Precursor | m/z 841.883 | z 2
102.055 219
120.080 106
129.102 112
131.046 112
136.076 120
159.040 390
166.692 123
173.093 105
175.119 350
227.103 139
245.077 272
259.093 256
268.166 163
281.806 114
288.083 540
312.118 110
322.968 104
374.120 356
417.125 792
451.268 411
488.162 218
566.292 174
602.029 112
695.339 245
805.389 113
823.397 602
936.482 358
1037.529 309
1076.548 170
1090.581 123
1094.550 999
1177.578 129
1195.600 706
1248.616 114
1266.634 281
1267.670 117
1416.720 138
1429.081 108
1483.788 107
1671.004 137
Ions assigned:
102.055 imm. E
131.046 a1+
136.076 imm. Y
159.040 b1+
173.093 AT internal
175.119 y1+
245.077 ED internal
259.093 EE internal
288.083 b2+
417.125 b3+
451.268 y3+
488.162 b4+
566.292 y4+
695.339 y5+
805.389 y6-H2O+
823.397 y6+
936.482 y7+
1037.529 y8+
1076.548 y9-H2O+
1094.550 y9+
1177.578 y10-H2O+
1195.600 y10+
1248.616 y11-H2O+
1266.634 y11+
Putative peptide: (+43.01)-DEEATGTIQEDYLR (confidence 0.99)
Modifications: carbamylation on the N-terminus | Molecular formula: C69H107N19O30 | Theoretical neutral mass: 1681.7431 Da | Neutral mass: 1681.751 Da | Residues the ladder does not order: Y12-L13

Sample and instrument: Species sampled: Homo sapiens. Conditions of this sample: clinical group: histologically normal; time: adult; material: esophagus; extract: basic reversed-phase peptide fractionation; method: basic reversed-phase fractionation, LTQ Orbitrap Velos; fraction: 03. Fragmentation mode: HCD.